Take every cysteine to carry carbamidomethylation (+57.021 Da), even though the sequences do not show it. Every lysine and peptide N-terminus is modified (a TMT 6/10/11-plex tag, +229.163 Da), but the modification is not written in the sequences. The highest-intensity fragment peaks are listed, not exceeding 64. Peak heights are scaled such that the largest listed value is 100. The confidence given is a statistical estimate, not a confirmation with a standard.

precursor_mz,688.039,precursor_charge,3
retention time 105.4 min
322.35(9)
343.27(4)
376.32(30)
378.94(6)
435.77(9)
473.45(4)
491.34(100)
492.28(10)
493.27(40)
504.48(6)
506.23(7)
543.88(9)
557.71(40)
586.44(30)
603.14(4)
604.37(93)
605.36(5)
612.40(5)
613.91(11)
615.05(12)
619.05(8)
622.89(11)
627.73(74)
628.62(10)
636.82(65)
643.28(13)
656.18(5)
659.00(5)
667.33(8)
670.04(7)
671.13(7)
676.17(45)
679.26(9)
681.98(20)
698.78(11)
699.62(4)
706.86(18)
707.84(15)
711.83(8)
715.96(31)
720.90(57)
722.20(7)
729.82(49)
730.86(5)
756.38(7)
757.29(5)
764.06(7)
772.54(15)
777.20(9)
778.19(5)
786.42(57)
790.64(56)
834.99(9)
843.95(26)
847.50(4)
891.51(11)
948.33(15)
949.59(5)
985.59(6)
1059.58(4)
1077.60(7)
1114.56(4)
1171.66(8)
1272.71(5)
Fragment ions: y1 376.32; y2 491.34; y3 604.37; y4 790.64; y5 891.51; y7 1077.60; b1 343.27; b2 506.23; b3 643.28; b3^2 322.35; b4 756.38; b4^2 378.94; b5^2 435.77; b6 985.59; b6^2 493.27; b7 1114.56; b7^2 557.71; b8 1171.66; b8^2 586.44; b9 1272.71; b9^2 636.82; b10^2 729.82; b11^2 786.42; b12^2 843.95; y4-H2O 772.54; y7-H2O 1059.58; b10-H2O^2 720.90; b12-H2O^2 834.99; prec-H2O^3 681.98; y2 iso1 492.28; y3 iso1 605.36
Peptide: LYHLNDEGTWIDK
Conf.: 99%
Mods: only the fixed ones
Matched intensity: 67%
From protein: Suppressor of Mek1 (PAPYR_10055, A0ABQ8U9P0)
Taxon: Paratrimastix pyriformis
Observed mass: 2061.095 Da
Residues whose order the peaks leave open: none

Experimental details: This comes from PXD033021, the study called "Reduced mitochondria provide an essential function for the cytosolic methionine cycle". Organism of origin: Paratrimastix pyriformis. The sample: material: cells; tmt channels: differential centrifugation subcellular fractions (LOPIT). The peptides come from proteins digested with trypsin. The spectra come from Orbitrap Fusion, and fragmentation was by CID. Fragment tolerance: 0.5 m/z.